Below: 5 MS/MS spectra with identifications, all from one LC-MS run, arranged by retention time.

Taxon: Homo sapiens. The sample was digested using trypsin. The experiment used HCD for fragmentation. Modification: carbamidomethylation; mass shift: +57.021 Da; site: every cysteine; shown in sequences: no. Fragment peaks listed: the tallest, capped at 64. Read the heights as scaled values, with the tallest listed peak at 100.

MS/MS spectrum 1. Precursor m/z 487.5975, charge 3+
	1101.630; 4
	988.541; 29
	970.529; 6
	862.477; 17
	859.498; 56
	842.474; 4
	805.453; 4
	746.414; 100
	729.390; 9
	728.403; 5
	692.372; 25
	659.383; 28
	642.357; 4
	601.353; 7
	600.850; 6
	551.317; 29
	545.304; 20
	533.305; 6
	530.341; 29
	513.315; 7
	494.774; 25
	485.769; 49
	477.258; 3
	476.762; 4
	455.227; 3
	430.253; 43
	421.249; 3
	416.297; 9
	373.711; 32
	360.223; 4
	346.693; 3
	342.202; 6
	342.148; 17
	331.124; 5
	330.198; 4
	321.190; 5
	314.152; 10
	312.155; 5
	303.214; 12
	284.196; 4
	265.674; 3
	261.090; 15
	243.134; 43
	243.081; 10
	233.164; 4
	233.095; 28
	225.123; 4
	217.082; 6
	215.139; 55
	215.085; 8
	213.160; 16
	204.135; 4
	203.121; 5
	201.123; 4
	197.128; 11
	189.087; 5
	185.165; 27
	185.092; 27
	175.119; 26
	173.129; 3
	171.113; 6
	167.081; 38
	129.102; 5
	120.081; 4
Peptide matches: {"Q(deam)MVLELSENLKR": "99%"}
Chemical formula: C62H109N17O21S
Precursor neutral mass: 1459.771 Da
Peak assignments:
internal LS-CO 173.129
y1 175.119
internal VL-CO 185.165
internal SE-CO 189.087
internal LS 201.123
internal VL 213.160
internal LE-CO 215.139
internal SE 217.082
internal LE-H2O 225.123
a2 233.095
b2-H2O 243.081
internal LE 243.134
b2 261.090
y4^2 265.674
y2 303.214
y5-H2O^2 321.190
y5^2 330.198
internal SEN 331.124
b3-H2O 342.148
internal VLE 342.202
y6^2 373.711
y3 416.297
y7-H2O^2 421.249
y7^2 430.253
b4-H2O 455.227
y8-H2O^2 485.769
y8^2 494.774
y4-NH3 513.315
y4 530.341
y9^2 551.317
y10^2 600.850
y10^2 isotope 601.353
y5-NH3 642.357
y5 659.383
y6-H2O 728.403
y6-NH3 729.390
y6 746.414
y7-NH3 842.474
y7 859.498
y8-H2O 970.529
y8 988.541
y9 1101.630

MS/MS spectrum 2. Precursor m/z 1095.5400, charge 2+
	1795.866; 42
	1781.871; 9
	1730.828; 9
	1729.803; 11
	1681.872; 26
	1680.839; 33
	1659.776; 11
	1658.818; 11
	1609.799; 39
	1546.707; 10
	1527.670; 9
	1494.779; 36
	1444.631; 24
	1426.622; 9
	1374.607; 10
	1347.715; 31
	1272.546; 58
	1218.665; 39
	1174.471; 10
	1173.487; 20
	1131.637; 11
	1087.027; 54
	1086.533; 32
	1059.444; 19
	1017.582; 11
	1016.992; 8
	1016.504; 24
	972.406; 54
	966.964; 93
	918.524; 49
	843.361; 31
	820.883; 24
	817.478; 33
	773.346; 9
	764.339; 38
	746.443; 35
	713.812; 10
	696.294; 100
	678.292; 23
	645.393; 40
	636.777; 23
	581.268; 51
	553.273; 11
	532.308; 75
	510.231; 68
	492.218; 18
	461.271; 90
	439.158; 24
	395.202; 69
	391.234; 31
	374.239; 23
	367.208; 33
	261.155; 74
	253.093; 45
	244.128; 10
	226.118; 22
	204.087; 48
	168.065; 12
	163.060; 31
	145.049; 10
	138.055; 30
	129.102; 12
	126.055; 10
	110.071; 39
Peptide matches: {"TGVHDADFESNVTATLASINK": "99%"}
Chemical formula: C93H148N26O35
Precursor neutral mass: 2189.065 Da
Peak assignments:
immonium H 110.071
y1-H2O 129.102
y2-NH3 244.128
internal HD 253.093
y2 261.155
a4 367.208
y3 374.239
b4 395.202
internal HDAD 439.158
y4 461.271
b5-H2O 492.218
b5 510.231
y5 532.308
a6 553.273
b6 581.268
b12^2 636.777
y6 645.393
b7 696.294
b14-H2O^2 713.812
y7 746.443
b15-H2O^2 764.339
b15^2 773.346
y8 817.478
b16-H2O^2 820.883
b8 843.361
y9 918.524
y18^2 966.964
b9 972.406
y19^2 1016.504
y10 1017.582
b10 1059.444
p-H2O^2 1086.533
p-NH3^2 1087.027
y11 1131.637
b11 1173.487
y12 1218.665
b12 1272.546
y13 1347.715
b14-H2O 1426.622
b14 1444.631
y14 1494.779
b15-H2O 1527.670
y15 1609.799
y16 1680.839
b17 1729.803
y17 1795.866

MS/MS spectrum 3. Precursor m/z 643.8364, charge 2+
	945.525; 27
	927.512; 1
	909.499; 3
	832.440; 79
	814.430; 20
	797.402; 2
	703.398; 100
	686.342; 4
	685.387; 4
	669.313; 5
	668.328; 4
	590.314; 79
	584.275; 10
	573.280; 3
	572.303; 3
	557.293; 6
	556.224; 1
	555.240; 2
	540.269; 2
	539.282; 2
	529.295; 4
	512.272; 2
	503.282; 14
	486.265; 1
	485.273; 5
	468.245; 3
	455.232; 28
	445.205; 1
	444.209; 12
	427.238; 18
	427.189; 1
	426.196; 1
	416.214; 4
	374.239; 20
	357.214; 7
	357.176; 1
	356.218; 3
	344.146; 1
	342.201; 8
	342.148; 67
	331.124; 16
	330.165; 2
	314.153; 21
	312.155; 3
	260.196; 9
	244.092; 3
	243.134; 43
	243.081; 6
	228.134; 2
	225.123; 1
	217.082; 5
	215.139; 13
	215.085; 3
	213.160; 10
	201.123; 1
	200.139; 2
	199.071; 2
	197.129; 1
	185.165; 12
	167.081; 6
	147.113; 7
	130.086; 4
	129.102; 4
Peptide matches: {"(pyro)-QMVLELSENLK": "99%"}
Chemical formula: C56H95N13O19S
Precursor neutral mass: 1285.658 Da
Peak assignments:
y1-H2O 129.102
y1-NH3 130.086
y1 147.113
internal VL-CO 185.165
internal SE-H2O 199.071
internal NL-CO 200.139
internal LS 201.123
internal VL 213.160
a2 215.085
internal LE-CO 215.139
internal SE 217.082
internal LE-H2O 225.123
internal NL 228.134
b2 243.081
internal LE 243.134
internal EN 244.092
y2 260.196
internal ELS-H2O 312.155
a3 314.153
internal ELS 330.165
internal SEN 331.124
b3 342.148
internal VLE 342.201
internal LEL 356.218
internal ENL 357.176
y3-NH3 357.214
y3 374.239
a4 427.238
internal LSEN 444.209
b4 455.232
y4-H2O 485.273
y4 503.282
y5-H2O 572.303
b5 584.275
y5 590.314
y6-H2O 685.387
y6 703.398
y7-H2O 814.430
y7 832.440
y8-H2O 927.512
y8 945.525

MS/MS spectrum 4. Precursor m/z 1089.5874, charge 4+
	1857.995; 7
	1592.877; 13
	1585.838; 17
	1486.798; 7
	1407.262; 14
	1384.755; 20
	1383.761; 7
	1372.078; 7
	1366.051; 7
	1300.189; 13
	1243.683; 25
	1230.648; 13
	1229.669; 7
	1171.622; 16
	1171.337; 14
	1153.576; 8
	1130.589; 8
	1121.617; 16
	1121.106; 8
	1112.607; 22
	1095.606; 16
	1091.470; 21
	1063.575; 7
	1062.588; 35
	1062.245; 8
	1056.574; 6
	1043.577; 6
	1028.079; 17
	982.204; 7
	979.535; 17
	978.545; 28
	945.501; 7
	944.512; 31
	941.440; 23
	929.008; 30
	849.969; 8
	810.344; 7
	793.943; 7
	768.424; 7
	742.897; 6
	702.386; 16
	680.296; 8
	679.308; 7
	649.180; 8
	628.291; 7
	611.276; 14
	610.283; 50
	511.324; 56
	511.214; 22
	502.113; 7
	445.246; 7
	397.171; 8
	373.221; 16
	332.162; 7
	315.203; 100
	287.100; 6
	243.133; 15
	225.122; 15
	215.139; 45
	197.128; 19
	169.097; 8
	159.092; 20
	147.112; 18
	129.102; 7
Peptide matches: {"ELGDNVSMILVPFKTIDLEWVVSAITTGTISHTYIPVPAK": "90%"}
Chemical formula: C201H320N46O59S
Precursor neutral mass: 4354.320 Da
Peak assignments:
y1-H2O 129.102
y1 147.112
immonium W 159.092
internal PA 169.097
internal VP 197.128
a2 215.139
b2-H2O 225.122
b2 243.133
internal GDN 287.100
y3 315.203
internal SMI 332.162
internal PFK 373.221
b4-H2O 397.171
internal SMIL 445.246
b5-H2O 511.214
y5 511.324
b6-H2O 610.283
b6-NH3 611.276
b6 628.291
y14^2 742.897
y16^2 849.969
y18^2 929.008
b9-H2O 941.440
y19^2 978.545
y20^2 1028.079
y29^3 1062.245
y10 1112.607
y21^2 1121.106
b11-H2O 1153.576
y13 1383.761
b27^2 1486.798
y15 1585.838
y29^2 1592.877

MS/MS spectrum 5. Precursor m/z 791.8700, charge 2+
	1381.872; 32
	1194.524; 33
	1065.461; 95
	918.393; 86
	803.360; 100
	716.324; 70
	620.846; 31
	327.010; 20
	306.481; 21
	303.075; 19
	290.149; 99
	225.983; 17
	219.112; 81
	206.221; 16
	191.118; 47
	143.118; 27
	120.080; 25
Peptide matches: {"AFAVQFDSPEWER as its M+1 isotope": "90%"}
Chemical formula: C73H100N18O22
Precursor neutral mass: 1581.725 Da (M+1 peak)
Peak assignments:
immonium F 120.080
a2 191.118
b2 219.112
b3 290.149
y6 803.360
y7 918.393
y8 1065.461